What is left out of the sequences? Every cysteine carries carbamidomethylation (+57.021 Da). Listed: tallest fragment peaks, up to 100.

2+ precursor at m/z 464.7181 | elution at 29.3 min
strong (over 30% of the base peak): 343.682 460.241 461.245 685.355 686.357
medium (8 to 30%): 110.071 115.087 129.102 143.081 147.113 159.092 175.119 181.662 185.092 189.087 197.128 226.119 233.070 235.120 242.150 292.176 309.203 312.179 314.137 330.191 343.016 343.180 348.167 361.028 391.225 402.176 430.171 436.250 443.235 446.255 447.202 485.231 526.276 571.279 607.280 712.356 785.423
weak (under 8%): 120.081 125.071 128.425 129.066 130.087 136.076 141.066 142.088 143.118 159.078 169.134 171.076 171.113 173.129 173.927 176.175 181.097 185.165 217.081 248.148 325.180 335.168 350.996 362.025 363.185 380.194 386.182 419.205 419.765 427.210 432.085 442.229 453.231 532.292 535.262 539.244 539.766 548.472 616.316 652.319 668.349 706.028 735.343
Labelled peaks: {"y1 +R": 175.119, "y2 +H": 312.179, "y3 +D": 427.210, "y4 +V": 526.276, "y5 +W": 712.356, "b2 +SE": 217.081, "y5-NH3 2+": 348.167, "a2": 189.087, "immonium H": 110.071, "immonium W": 159.092}
Peptide matches:
1. SEWVDHR: fairly high
Modifications: none
Precursor mass error: +1.9 ppm
Species: Mycobacterium tuberculosis
Observed mass: 927.422 Da

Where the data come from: Origin (species): Mycobacterium tuberculosis H37Rv. Proteins were subjected to digestion with trypsin. The spectra were recorded on Orbitrap Eclipse.